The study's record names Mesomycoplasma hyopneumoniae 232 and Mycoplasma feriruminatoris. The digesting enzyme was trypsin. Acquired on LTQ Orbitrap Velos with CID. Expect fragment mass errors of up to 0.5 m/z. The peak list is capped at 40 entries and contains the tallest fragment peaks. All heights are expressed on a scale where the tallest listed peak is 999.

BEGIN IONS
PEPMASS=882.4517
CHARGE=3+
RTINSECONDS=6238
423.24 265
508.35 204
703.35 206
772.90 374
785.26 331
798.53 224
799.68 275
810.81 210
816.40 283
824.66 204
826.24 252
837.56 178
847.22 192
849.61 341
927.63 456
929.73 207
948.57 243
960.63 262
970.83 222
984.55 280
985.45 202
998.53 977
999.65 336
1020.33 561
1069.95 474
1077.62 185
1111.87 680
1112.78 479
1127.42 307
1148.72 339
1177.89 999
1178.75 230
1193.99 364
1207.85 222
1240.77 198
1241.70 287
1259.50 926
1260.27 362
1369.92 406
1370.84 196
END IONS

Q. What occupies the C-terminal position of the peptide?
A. That is lysine (K).

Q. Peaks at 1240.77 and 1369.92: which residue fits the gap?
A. The two peaks differ by 129.15; this matches glutamate (E), residue mass 129.04.

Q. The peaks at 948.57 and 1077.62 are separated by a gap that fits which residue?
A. A difference of 129.05 is observed; it matches glutamate (E), residue mass 129.04.

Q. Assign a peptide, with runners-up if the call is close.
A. KYTDVAGNVEAKEEIAEFIDYLK
Match confidence: almost certain
Close rivals: n/a

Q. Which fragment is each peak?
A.
423.24	y(3)
508.35	b(4)
703.35	b(13) 2+
785.26	y(13) 2+
798.53	y(6)
824.66	b(15) 2+
849.61	b(8) or y(14) 2+
927.63	y(7)
948.57	b(9)
984.55	y(17) 2+
998.53	y(8)
999.65	y(8) 13C
1020.33	y(18) 2+
1069.95	y(19) 2+
1077.62	b(10)
1111.87	y(9)
1112.78	y(9) 13C
1127.42	y(20) 2+
1148.72	b(11)
1177.89	y(21) 2+
1193.99	b(21) 2+
1240.77	y(10)
1259.50	y(22) 2+
1369.92	y(11)
1370.84	y(11) 13C

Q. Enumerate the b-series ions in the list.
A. b4, b9, b10, b11, b13, b15 and b21.

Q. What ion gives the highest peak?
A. The ion y(21) 2+ accounts for m/z 1177.89: the last 21 residues (TDVAGNVEAKEEIAEFIDYLK), charge 2+.

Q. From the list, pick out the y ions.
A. y3, y6, y7, y8, y9, y10, y11, y13, y17, y18, y19, y20, y21 and y22.